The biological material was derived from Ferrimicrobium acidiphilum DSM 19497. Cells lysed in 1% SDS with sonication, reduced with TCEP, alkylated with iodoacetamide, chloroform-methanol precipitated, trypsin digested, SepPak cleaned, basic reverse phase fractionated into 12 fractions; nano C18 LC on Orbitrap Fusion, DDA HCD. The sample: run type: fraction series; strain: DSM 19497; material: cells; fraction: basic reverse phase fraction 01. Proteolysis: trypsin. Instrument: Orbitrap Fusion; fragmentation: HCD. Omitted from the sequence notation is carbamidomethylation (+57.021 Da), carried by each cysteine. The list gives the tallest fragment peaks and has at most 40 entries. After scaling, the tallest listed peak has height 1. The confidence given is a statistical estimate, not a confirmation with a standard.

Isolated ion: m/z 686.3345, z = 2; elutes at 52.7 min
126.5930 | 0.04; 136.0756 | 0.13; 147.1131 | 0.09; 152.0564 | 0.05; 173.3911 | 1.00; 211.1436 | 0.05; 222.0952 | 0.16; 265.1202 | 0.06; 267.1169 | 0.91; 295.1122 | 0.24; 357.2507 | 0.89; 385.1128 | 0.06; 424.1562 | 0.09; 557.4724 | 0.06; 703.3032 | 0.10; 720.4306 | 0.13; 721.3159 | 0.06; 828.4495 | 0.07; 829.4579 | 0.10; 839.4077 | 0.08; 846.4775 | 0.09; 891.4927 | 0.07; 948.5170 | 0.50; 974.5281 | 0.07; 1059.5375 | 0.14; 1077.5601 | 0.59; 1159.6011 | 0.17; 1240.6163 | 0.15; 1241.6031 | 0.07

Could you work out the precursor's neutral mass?
(m/z − 1.00728) × 2 = 1370.654 Da.

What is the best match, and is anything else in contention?
1. MYEGGNSYIPLK (confidence 99%)

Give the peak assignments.
ion	m/z
immonium Y	136.0756
y1	147.1131
IP internal	211.1436
a2	267.1169
b2	295.1122
y3	357.2507
b3	424.1562
y6	720.4306
y8	891.4927
y9	948.5170
y10	1077.5601
y11	1240.6163

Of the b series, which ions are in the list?
b2 and b3.

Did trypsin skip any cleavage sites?
No.

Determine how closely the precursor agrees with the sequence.
+0.3 ppm, based on a calculated m/z of 686.3343.

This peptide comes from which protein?
Protein translocase subunit SecY (secY, A0A0D8FYR4), residues 255 to 266.